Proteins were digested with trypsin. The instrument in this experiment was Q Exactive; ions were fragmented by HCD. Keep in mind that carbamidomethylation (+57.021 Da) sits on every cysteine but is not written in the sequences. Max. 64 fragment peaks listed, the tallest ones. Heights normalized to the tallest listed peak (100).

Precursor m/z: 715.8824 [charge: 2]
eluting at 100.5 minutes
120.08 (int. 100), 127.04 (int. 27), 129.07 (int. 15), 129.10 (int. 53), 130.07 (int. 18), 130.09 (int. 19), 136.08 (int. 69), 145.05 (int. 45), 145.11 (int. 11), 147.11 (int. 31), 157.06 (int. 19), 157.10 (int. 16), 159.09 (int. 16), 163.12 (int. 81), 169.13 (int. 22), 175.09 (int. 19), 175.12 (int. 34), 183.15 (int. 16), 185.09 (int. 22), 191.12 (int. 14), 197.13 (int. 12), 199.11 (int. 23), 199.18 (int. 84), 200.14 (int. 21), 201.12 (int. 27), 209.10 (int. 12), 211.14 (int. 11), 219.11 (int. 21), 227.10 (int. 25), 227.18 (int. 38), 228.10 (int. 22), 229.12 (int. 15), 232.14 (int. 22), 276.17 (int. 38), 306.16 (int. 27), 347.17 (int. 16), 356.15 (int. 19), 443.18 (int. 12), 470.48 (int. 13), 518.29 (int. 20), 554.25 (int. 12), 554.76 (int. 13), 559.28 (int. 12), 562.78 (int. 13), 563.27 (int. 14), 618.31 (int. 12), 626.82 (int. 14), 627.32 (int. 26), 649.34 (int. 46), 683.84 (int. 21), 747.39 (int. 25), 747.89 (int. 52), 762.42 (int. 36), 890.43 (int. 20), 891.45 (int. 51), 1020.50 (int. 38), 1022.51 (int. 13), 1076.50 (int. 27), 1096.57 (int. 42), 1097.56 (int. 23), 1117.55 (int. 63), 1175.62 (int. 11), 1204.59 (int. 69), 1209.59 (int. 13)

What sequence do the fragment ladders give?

The precursor appears at m/z 715.8824 with charge 2+; its neutral mass is 1429.750 Da.

y ladder from the C-terminus, baseline water + proton = 19.018:
y1 175.12: +156.10 = R
y2 276.17: +101.05 = T
y4 518.29: +242.12 = perhaps E + L/I, or K + N, or N + Q (order unknown)
y5 649.34: +131.05 = M
y6 762.42: +113.08 = L/I
y7 891.45: +129.03 = E
y8 1020.50: +129.05 = E
y9 1117.55: +97.05 = P
y10 1204.59: +87.04 = S
Going from the last y ion to the whole peptide (MH+): 226.17 = a mass that would fit L/I + L/I

Putting the steps together: [226.17]SPEELM[242.12]TR. This is not a full sequence. L is written for L/I.

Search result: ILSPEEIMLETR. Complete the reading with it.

Gap 226.17 -> IL (226.168)
Gap 242.12 -> LE (242.127)
Calculated mass 1429.749 Da; observed 1429.750 Da.

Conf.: very high
Ion assignments:
175.12  y1
199.18  a2
227.18  b2
276.17  y2
356.15  int(PEE)
443.18  int(SPEE)
518.29  y4
559.28  y9++
649.34  y5
762.42  y6
891.45  y7
1020.50  y8
1117.55  y9
1204.59  y10